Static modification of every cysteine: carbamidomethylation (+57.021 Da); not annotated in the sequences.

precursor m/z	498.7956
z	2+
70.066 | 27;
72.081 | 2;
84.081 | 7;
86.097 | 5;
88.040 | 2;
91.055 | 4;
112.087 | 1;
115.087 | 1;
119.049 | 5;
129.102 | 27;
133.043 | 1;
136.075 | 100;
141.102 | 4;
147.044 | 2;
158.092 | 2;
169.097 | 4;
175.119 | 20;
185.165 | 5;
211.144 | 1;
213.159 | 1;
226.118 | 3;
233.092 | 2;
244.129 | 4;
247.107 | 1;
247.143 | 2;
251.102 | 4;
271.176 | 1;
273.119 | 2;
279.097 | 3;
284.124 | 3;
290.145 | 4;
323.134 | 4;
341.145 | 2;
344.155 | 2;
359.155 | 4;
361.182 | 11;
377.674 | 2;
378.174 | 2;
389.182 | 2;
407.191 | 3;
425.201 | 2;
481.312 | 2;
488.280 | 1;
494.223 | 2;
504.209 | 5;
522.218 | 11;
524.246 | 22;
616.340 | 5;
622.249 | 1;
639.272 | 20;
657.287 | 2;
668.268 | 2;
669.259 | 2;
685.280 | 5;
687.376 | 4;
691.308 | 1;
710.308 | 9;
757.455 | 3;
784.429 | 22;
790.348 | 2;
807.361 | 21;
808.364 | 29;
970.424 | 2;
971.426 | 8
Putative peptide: LVPAQEIAR
Assignment confidence: 0.99
Modifications: none
Monoisotopic mass: 995.5764 Da
Precursor error: +0.3 ppm
Bond coverage: 5 of 8
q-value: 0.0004
Protein: Peptide/opine/nickel ABC uptake transporter, ATP-binding protein (appF, A0A060HRQ3)
Position in protein: 149-157
Protein's organism: Nitrososphaera viennensis
Residues whose order the peaks leave open: L1-V2, E6-A8
Assigned peaks:
  70.07 imm P
  72.08 imm V
  86.10 imm L/I
  112.09 imm R-NH3
  158.09 y1-NH3
  175.12 y1
  185.17 a2
  213.16 b2
  488.28 y4
  616.34 y5
  687.38 y6
  784.43 y7

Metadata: This one is from Nitrososphaera viennensis EN76. Proteins were cut into peptides with trypsin. Mass spectrometer used: Q Exactive HF. Peaks come from MaxQuant's processed lists, in which most multiply charged fragments are given as 1+.